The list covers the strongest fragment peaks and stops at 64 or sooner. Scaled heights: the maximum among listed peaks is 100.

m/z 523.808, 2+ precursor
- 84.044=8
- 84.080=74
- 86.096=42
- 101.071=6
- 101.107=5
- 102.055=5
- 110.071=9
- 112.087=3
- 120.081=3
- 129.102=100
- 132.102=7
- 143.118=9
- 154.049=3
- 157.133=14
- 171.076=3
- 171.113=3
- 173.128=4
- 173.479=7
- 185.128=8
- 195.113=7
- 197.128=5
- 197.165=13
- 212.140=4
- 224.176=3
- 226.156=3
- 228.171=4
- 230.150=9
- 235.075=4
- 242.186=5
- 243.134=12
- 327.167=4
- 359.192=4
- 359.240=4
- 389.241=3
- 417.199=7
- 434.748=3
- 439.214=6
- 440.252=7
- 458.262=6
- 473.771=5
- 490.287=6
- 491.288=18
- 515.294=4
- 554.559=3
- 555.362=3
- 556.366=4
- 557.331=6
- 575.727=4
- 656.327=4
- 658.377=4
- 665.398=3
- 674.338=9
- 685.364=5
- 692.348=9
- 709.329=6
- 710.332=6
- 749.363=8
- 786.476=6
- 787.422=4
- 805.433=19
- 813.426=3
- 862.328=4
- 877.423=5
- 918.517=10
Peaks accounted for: 132.102 (y1 +L), 389.241 (y3 +KE), 490.287 (y4 +T), 692.348 (y6 +SD), 805.433 (y7 +L), 918.517 (y8 +I), 242.186 (b2 +KI), 557.331 (b5 +LSD), 658.377 (b6 +T), 786.476 (b7 +K), 458.262 (b8^2+ +E), 243.134 (y2-18), 674.338 (y6-18), 787.422 (y7-18), 224.176 (b2-18), 101.107 (a1), 515.294 (prec-17^2+), 359.192 (int(TKE)), 417.199 (int(LSDT)), 84.044 (Imm-E-18), 84.080 (Imm-K-17), 86.096 (Imm-L/I), 102.055 (Imm-E)
Plausible peptides:
1. KILSDTKEL - 99%
Molecular formula: C46H83N11O16; Share of listed intensity explained: 44%; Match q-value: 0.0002; Protein's organism: Homo sapiens

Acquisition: Sample from Homo sapiens. Conditions of this sample: run type: fraction series; strain: SK-N-MC expressing HLA-A*02:01; material: cells; health: Ewing sarcoma; treatment: interferon gamma; dose: 100 IU/mL; time: 24 h; extract: HLA class I peptides (bb7.2 immunoprecipitation); fraction: 9. Note that the peptides were measured with no protease digestion. The spectra come from Orbitrap Fusion, and fragmentation was by HCD.